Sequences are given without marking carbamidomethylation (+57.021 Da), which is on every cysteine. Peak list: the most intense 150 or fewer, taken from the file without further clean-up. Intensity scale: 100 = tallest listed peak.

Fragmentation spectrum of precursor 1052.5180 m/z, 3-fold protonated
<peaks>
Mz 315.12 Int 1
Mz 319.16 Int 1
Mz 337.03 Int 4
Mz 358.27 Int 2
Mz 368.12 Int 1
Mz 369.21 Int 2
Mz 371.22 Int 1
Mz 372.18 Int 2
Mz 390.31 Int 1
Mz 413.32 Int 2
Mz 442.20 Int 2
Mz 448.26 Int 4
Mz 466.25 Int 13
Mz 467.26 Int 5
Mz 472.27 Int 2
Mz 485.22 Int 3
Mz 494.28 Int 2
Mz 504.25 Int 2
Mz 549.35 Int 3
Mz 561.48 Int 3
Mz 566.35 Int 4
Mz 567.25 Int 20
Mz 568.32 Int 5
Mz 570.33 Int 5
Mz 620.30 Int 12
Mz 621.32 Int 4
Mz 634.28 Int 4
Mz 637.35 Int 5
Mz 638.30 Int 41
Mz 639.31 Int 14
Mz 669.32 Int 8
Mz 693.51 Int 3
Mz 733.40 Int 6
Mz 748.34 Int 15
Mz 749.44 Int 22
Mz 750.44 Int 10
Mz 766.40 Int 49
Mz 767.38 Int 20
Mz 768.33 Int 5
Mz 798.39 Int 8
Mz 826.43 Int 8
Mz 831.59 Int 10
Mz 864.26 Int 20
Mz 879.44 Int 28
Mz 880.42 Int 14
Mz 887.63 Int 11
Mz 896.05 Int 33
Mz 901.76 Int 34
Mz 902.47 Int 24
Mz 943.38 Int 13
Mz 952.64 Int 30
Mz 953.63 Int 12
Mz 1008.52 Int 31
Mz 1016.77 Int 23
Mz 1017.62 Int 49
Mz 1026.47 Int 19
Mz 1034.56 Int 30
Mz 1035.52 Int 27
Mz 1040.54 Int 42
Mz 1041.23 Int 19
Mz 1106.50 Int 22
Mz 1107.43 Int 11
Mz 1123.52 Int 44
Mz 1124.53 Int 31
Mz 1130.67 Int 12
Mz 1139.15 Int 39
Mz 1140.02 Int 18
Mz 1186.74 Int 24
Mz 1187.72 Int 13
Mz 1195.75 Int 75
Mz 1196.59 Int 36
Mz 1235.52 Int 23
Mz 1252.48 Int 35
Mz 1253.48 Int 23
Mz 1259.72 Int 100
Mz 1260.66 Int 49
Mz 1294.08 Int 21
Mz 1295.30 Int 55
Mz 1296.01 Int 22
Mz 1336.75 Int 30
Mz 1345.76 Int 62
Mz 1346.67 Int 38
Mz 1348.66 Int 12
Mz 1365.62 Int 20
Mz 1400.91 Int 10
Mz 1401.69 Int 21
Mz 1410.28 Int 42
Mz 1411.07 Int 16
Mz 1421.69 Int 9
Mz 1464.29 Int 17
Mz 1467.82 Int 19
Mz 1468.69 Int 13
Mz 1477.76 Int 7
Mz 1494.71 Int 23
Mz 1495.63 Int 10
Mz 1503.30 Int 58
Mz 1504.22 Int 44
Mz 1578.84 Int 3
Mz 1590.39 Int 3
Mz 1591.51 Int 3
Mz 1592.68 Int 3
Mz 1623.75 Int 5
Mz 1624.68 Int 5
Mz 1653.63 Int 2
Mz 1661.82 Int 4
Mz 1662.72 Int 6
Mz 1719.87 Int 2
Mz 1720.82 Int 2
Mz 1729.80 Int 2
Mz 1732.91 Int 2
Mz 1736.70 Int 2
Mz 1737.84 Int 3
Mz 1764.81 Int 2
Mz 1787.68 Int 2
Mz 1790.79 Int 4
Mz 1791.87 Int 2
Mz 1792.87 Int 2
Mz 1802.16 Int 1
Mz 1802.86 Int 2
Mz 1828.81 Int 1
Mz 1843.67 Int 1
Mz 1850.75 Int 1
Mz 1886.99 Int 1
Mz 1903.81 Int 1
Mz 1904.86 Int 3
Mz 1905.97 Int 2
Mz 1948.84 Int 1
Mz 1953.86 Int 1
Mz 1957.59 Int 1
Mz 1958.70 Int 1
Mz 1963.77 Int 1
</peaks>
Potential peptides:
  ALEQQVEEMK[Label:2H(4)]TQLEELEDELQATEDAK[Label:2H(4)]: 0.99
PTMs: a SILAC label on K10 and a SILAC label on K27
Formula: C131H207[2H]8N33O54S
Matched intensity: 61%
Bonds covered: 19 of 26
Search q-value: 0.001
Taxon: Homo sapiens
Neutral mass: 3154.532 Da
Peak annotations:
337.03 → y3
442.20 → b4
448.26 → y4-18
466.25 → y4
467.26 → y4 iso1
549.35 → y5-18
567.25 → y5
568.32 → y5 iso1
570.33 → b5
620.30 → y6-18
638.30 → y6
639.31 → y6 iso1
669.32 → b6
748.34 → y7-18 or y13(2+)
766.40 → y7
767.38 → y7 iso1
798.39 → b7
831.59 → b14(2+)
879.44 → y8
880.42 → y8 iso1
896.05 → b15(2+)
943.38 → b16-18(2+)
952.64 → b16(2+)
1008.52 → y9
1040.54 → b9-18 or y18-18(2+)
1123.52 → y10
1124.53 → y10 iso1
1139.15 → b19(2+)
1186.74 → b20-18(2+)
1195.75 → b20(2+)
1235.52 → y11-17 or y21-17(2+)
1252.48 → y11
1253.48 → y11 iso1
1259.72 → b21(2+)
1294.08 → y22(2+)
1295.30 → b22(2+)
1336.75 → b23-18(2+)
1345.76 → b23(2+)
1348.66 → y12-17 or y23-18(2+)
1365.62 → y12
1410.28 → b24(2+)
1421.69 → y24(2+)
1467.82 → b25(2+)
1494.71 → y13
1495.63 → y13 iso1
1503.30 → b26(2+)
1623.75 → y14
1624.68 → y14 iso1
1661.82 → b14
1790.79 → b15
1791.87 → b15 iso1

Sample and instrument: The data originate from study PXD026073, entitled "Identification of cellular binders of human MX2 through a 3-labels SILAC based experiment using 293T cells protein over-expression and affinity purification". Species sampled: Homo sapiens. Experimental condition: strain: 293T; material: cell lysate; extract: streptavidin affinity purification. Digested with trypsin. Analysis was carried out on LTQ Orbitrap Velos. MS2 resolution: low (0.5 m/z tolerance).